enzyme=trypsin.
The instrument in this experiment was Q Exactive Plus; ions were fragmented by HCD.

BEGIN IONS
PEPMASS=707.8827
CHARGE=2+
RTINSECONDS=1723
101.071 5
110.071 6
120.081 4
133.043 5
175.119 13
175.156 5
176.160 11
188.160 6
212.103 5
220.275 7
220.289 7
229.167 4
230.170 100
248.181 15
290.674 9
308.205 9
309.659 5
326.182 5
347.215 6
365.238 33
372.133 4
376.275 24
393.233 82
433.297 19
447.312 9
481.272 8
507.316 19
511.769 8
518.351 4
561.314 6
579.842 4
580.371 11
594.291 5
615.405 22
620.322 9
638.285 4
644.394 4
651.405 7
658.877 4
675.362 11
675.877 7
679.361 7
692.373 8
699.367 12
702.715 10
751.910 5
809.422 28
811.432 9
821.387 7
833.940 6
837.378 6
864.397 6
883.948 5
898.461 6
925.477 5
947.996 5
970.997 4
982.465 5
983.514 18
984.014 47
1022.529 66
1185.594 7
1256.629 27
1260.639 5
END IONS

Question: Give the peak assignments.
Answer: 120.08 is F immonium; 133.04 is C(cam) immonium; 230.17 is intact tag; 365.24 is a1+; 372.13 is internal PNC[+57.0215]; 376.28 is y1+; 393.23 is b1+; 433.30 is y2+; 511.77 is y7++; 580.37 is y3+; 651.41 is y4+; 699.37 is prec-NH3++; 811.43 is y5+; 925.48 is y6+; 982.47 is b6+; 1022.53 is y7+

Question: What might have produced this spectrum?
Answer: [+229.1629]-YPNC[+57.0215]AFGK[+229.1629]
Certainty: confident, 99%

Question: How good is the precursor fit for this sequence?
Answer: The calculated m/z is 707.8813, so the error is +2.0 ppm.

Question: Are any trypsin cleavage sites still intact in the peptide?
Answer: No, none.